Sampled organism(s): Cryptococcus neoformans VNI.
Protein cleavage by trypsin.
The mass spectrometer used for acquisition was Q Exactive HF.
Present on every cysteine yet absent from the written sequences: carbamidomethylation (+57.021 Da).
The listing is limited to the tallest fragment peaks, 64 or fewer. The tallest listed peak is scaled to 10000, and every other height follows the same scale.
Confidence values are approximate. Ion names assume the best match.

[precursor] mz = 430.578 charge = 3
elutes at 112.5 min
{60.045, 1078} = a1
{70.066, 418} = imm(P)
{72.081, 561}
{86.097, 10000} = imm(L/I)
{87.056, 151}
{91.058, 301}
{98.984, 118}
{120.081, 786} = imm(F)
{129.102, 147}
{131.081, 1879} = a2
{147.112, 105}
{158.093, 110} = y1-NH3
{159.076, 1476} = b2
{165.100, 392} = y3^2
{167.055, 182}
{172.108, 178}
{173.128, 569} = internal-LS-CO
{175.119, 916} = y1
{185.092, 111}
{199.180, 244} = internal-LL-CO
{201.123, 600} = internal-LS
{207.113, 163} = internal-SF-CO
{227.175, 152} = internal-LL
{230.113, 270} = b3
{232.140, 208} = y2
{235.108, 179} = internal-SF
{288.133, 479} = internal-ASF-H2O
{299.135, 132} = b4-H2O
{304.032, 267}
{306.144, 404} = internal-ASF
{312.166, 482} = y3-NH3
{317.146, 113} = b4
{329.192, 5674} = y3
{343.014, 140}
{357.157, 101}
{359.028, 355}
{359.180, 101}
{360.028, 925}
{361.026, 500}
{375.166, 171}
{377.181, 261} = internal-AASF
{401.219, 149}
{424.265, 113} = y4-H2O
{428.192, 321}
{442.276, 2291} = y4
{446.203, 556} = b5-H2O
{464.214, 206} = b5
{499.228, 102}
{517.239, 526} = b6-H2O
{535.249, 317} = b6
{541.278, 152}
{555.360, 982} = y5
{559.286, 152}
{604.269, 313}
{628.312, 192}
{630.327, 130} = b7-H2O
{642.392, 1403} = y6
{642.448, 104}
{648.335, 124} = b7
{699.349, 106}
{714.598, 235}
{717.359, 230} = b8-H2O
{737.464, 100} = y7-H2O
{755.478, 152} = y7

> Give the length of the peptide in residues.
Peptide length = 13 residues.

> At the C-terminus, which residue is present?
Residue: arginine (R).

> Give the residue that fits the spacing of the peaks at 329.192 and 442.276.
Spacing 113.084 -> leucine or isoleucine (L/I), residue mass 113.084.

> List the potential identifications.
1) SAASFALSLLPGR | 0.99

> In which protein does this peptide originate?
Nuclease I (CNAG_00264, J9VDQ8), residues 257 to 269.